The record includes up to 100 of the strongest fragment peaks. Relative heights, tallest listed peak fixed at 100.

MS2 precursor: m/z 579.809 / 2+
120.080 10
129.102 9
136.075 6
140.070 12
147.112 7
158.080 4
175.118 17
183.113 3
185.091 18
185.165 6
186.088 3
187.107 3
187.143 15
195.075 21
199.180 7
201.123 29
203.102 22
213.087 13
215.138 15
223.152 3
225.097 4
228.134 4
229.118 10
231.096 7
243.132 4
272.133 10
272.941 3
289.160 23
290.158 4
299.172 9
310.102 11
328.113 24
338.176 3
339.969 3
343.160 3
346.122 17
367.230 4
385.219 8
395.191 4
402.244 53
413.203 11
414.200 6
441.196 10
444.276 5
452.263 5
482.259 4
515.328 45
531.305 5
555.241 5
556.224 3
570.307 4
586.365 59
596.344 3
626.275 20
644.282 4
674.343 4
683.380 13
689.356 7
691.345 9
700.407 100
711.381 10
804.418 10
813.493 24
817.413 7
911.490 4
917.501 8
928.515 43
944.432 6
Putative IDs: {"ETDLNAIINR": "99%"}
Bonds covered: 8 of 9 | Protein: Serrate RNA effector molecule homolog (srrt-1, Q966L5) | Location: 334-343 | Neutral mass: 1157.603 Da
Fragment assignments:
- 700.407: y6
- 586.365: y5
- 402.244: y3
- 515.328: y4
- 928.515: y8
- 201.123: int. DL-28
- 813.493: y7
- 328.113: b3-18
- 289.160: y2
- 203.102: a2
- 626.275: b6-18
- 346.122: b3
- 175.118: y1
- 683.380: y6-17
- 213.087: b2-18
- 272.133: y2-17
- 441.196: b4-18
- 229.118: int. DL
- 299.172: int. LNA
- 385.219: y3-17
- 231.096: b2
- 555.241: b5-18
- 644.282: b6
- 911.490: y8-17
- 228.134: int. LN
- 343.160: int. DLN
- 556.224: b5-17
- 186.088: int. NA

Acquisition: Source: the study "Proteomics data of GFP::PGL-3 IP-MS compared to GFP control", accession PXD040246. The sample originates from Caenorhabditis elegans. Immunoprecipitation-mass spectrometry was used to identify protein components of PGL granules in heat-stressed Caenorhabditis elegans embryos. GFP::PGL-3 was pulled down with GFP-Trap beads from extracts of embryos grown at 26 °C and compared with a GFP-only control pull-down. Experimental condition: material: embryos; treatment: heat stress (26 °C); extract: GFP-Trap immunoprecipitation. Proteins were cut into peptides with trypsin. Fragmentation by HCD; spectra measured on Orbitrap Exploris 480.